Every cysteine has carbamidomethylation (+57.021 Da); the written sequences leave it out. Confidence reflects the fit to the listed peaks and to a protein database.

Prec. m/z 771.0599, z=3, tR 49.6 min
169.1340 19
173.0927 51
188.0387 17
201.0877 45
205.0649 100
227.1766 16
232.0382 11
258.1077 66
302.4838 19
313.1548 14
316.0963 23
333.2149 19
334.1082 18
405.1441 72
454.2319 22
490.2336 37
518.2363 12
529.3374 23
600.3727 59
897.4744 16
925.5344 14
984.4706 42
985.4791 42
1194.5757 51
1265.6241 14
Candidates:
#1 AEGM(+15.99)LPEQDGSRVPLDAPVSVK (highly likely)
Mods: oxidation on M4; Formula: C98H163N27O35S; Monoisotopic mass: 2310.1526 Da; Precursor error: +2.3 ppm; Intensity explained: 70%; Bond coverage: 8 of 21; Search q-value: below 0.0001; Order taken from the database: A1-E2, P6-V13, P14-D16, P18-V19, S20-K22
Peak annotations: 173.09 a2+; 201.09 b2+; 205.06 int(GM(+15.99)); 258.11 b3+; 316.10 int(EGM(+15.99)-H2O); 333.21 y3+; 334.11 int(EGM(+15.99)); 405.14 b4+; 454.23 b5-CH4SO+; 490.23 a5+; 518.24 b5+; 529.34 y5+; 600.37 y6+; 897.47 y17++; 925.53 y9+

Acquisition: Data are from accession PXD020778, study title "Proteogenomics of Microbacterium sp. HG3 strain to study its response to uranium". organism=Microbacterium sp. Experimental condition: strain: HG3. The digesting enzyme was trypsin. The instrument used was Q Exactive HF.